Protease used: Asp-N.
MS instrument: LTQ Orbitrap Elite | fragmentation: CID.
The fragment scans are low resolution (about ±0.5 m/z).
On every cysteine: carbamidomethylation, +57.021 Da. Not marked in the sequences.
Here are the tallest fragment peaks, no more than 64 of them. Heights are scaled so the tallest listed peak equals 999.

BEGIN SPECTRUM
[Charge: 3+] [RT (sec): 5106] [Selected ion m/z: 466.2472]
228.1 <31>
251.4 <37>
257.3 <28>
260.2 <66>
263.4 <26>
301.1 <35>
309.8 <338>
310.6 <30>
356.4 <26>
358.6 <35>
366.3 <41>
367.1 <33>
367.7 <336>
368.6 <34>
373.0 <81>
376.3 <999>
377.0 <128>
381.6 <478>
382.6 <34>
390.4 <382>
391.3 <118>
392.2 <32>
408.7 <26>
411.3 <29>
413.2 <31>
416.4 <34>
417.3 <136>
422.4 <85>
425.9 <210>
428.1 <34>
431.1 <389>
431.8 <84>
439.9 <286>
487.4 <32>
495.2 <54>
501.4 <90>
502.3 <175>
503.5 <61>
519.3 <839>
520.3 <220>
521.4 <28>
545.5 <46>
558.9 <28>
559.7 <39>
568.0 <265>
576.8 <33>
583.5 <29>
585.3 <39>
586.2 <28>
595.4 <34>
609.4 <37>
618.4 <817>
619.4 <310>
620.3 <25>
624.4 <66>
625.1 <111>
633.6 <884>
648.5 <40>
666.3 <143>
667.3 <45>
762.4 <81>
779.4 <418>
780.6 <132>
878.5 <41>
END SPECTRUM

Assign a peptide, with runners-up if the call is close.
DEHINGLVQKML
Chance of being right: 99%
Next best: none

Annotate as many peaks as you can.
b11^2 (633.6); y4 (519.3); y5 (618.4); b7 (779.4); b7^2 (390.4); y5^2 (309.8); y5 isotope (619.4); b8^2 (439.9); b10^2 (568.0); y4 isotope (520.3); y4-NH3 (502.3); b6 (666.3); b7 isotope (780.6); y3 (391.3); y4-H2O (501.4); b7-NH3 (762.4); y4^2 (260.2); y4-NH3 isotope (503.5); b6 isotope (667.3); y6^2 (366.3); b8 (878.5); b5 (609.4); y3 isotope (392.2)

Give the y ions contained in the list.
y3, y4, y5 and y6.